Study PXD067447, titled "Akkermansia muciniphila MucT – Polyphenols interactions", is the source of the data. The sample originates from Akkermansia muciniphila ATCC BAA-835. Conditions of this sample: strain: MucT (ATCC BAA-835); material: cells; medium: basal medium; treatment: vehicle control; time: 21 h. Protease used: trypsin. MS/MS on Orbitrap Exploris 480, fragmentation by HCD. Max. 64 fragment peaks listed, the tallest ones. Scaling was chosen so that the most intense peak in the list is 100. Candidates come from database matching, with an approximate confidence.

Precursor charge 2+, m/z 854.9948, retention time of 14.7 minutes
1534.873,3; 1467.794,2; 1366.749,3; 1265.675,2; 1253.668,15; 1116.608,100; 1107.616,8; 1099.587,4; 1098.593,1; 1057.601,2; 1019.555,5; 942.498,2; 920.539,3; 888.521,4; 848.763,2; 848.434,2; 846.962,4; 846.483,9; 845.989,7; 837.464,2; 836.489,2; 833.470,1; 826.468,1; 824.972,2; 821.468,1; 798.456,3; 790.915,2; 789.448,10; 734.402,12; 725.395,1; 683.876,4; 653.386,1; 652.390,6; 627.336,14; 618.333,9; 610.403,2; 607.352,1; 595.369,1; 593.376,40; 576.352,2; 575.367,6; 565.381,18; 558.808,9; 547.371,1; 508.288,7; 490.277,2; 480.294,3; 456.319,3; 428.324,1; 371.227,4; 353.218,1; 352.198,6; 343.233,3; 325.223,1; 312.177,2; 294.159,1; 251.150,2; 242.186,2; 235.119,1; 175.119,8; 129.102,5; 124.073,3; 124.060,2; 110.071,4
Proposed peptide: LKTLHPMVHGGLLHR
Assignment confidence: 99%
PTMs: none
Elemental formula: C77H129N25O17S
Share of listed intensity explained: 83%
Bonds covered: 12 of 14
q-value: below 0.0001
From protein: Bifunctional purine biosynthesis protein PurH (purH, B2URE6)
Location: 64-78
Organism: Akkermansia muciniphila
Residues the ladder does not order: G11-L13
Fragment matches:
1534.873,3 "b14"; 1467.794,2 "y13"; 1366.749,3 "y12"; 1265.675,2 "?"; 1253.668,15 "y11"; 1116.608,100 "y10"; 1107.616,8 "?"; 1099.587,4 "y10-NH3"; 1098.593,1 "?"; 1057.601,2 "b9"; 1019.555,5 "y9"; 942.498,2 "?"; 920.539,3 "b8"; 888.521,4 "y8"; 848.763,2 "?"; 848.434,2 "?"; 846.962,4 "?"; 846.483,9 "parent-NH3++"; 845.989,7 "parent-H2O++"; 837.464,2 "?"; 836.489,2 "?"; 833.470,1 "?"; 826.468,1 "?"; 824.972,2 "?"; 821.468,1 "b7"; 798.456,3 "y14++"; 790.915,2 "?"; 789.448,10 "y7"; 734.402,12 "y13++"; 725.395,1 "y13-H2O++"; 683.876,4 "y12++"; 653.386,1 "?"; 652.390,6 "y6"; 627.336,14 "y11++"; 618.333,9 "?"; 610.403,2 "?"; 607.352,1 "?"; 595.369,1 "y5"; 593.376,40 "b5"; 576.352,2 "b5-NH3"; 575.367,6 "b5-H2O"; 565.381,18 "a5"; 558.808,9 "y10++"; 547.371,1 "?"; 508.288,7 "?"; 490.277,2 "?"; 480.294,3 "int(KTLH)"; 456.319,3 "b4"; 428.324,1 "a4"; 371.227,4 "?"; 353.218,1 "?"; 352.198,6 "int(TLH)"; 343.233,3 "b3"; 325.223,1 "b3-H2O"; 312.177,2 "y2"; 294.159,1 "int(VHG)"; 251.150,2 "int(LH)"; 242.186,2 "b2"; 235.119,1 "int(HP)"; 175.119,8 "y1"; 129.102,5 "?"; 124.073,3 "?"; 124.060,2 "?"; 110.071,4 "H immonium"